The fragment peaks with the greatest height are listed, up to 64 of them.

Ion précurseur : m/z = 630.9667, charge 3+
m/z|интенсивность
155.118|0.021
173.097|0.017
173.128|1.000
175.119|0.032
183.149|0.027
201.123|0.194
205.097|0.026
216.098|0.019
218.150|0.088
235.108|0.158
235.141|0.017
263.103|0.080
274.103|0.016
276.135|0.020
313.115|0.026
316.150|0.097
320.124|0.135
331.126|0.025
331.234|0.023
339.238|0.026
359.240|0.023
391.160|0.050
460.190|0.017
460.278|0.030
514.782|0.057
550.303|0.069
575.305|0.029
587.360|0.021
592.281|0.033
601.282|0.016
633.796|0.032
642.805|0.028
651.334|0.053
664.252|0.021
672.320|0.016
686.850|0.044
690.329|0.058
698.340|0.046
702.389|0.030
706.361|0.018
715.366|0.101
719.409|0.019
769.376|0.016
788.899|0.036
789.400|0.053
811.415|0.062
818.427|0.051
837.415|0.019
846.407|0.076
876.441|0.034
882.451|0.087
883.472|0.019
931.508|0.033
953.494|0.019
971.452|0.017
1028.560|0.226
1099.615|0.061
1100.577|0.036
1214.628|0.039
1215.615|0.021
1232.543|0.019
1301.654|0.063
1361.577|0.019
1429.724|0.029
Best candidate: AAEEMLQNQSSDLDLAR, probability 0.90
PTMs: none | Chemical formula: C76H127N23O31S | Calculated mass: 1889.8789 Da | Intensity explained: 5% | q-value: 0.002 | Source protein: ATP synthase epsilon chain (atpC, Q1LHL1) | Species: Cupriavidus metallidurans | Residues the ladder does not order: A1-Q9, L13-D14, L15-A16
Fragment assignments:
- 789.400: y7
- 876.441: y8
- 175.119: y1
- 702.389: y6
- 359.240: y3
- 587.360: y5
Likely also present: TVDFGASDAPLKDDELAK/3 at m/z 631.31, with b2 201.123, y2 218.150, b3 316.150, y3 331.234, y4 460.278, y5 575.305, y6 690.329, y7 818.427, y8 931.508, y9 1028.560, y11 1214.628, y12 1301.654, y14 1429.724

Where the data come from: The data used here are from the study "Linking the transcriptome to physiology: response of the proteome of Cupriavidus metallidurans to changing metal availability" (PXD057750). The sample was taken from Cupriavidus metallidurans CH34. Sample details: medium: Tris-buffered mineral salt medium with sodium gluconate. Peptides were generated by digestion with trypsin. Mass spectrometer: Orbitrap Exploris 480. Fragmentation method: HCD.